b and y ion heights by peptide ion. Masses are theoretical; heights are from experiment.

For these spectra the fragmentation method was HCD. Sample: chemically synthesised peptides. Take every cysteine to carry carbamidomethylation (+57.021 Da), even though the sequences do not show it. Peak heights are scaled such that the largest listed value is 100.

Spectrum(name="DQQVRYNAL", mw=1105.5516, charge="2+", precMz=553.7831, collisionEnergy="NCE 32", peakList=[(132.102,25,"y1"),(203.139,19,"y2"),(244.093,56,"b2"),(314.164,3,"b5++"),(317.182,2,"y3"),(372.151,22,"b3"),(395.696,1,"b6++"),(432.240,2,"y7++"),(452.717,6,"b7++"),(471.220,8,"b4"),(488.236,10,"b8++"),(627.321,22,"b5"),(636.346,46,"y5"),(735.415,53,"y6"),(790.384,15,"b6"),(863.473,100,"y7"),(904.427,37,"b7"),(975.464,22,"b8")])

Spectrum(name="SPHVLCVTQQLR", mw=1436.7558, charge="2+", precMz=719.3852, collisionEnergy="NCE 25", peakList=[(322.151,4,"b3"),(421.219,5,"b4"),(534.303,4,"b5"),(544.320,2,"y4"),(627.343,100,"y10++"),(645.368,3,"y5"),(675.869,4,"y11++"),(694.334,1,"b6"),(744.436,2,"y6"),(793.403,2,"b7"),(904.467,7,"y7"),(1017.551,21,"y8"),(1116.619,10,"y9"),(1253.678,2,"y10")])

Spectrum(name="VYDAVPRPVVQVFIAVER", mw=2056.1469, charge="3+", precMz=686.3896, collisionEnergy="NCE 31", peakList=[(175.119,21,"y1"),(263.139,12,"b2"),(378.166,17,"b3"),(449.203,14,"b4"),(474.267,10,"y4"),(587.351,10,"y5"),(734.420,17,"y6"),(755.449,100,"y13++"),(804.983,14,"y14++"),(833.488,4,"y7"),(840.501,32,"y15++"),(898.015,83,"y16++"),(979.547,11,"y17++"),(1256.736,4,"y11")])